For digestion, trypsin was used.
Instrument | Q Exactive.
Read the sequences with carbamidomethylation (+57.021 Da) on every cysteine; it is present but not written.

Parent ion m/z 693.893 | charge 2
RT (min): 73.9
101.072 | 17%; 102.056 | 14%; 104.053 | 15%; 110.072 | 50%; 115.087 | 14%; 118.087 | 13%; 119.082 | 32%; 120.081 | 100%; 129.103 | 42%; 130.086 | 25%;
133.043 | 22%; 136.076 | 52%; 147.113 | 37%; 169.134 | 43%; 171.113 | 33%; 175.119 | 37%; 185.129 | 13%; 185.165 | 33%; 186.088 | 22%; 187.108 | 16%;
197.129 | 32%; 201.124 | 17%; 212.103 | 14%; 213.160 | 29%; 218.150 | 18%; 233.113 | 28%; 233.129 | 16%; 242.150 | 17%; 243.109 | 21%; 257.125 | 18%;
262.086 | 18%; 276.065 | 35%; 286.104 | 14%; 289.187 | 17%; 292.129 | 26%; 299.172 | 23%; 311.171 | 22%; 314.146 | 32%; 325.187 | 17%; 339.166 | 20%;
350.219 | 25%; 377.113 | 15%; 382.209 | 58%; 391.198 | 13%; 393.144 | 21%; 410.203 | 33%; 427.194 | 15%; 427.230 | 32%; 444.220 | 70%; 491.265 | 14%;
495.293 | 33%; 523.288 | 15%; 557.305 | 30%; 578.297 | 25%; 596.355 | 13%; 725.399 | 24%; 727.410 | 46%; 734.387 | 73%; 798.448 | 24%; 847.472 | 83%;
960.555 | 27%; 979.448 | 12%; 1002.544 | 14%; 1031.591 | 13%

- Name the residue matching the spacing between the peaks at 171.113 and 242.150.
  For a gap of 71.037, the match is alanine (A), with residue mass 71.037.

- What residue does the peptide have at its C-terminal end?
  Lysine, written K.

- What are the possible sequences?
  #1 LGANAILGVSMAAAK (prob. 0.99)

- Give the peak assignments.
  147.113 y1, 218.150 y2, 289.187 y3, 491.265 y5, 578.297 y6, 734.387 y8, 847.472 y9, 960.555 y10, 1031.591 y11, 171.113 b2, 242.150 b3, 427.230 b5, 129.103 y1-H2O, 130.086 y1-NH3, 201.124 y2-NH3, 339.166 b4-NH3, 410.203 b5-NH3, 523.288 b6-NH3, 243.109 GAN internal, 257.125 ANA internal, 299.172 NAI internal, 314.146 GANA internal, 104.053 imm. M

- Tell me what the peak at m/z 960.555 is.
  At m/z 960.555: y10, corresponding to the last 10 residues (ILGVSMAAAK), charge 1+.

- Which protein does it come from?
  phosphopyruvate hydratase (Eno2, A0A1Q9CYF7, Symbiodinium microadriaticum), residues 1009 to 1023 (other genes whose proteins hold it: 1).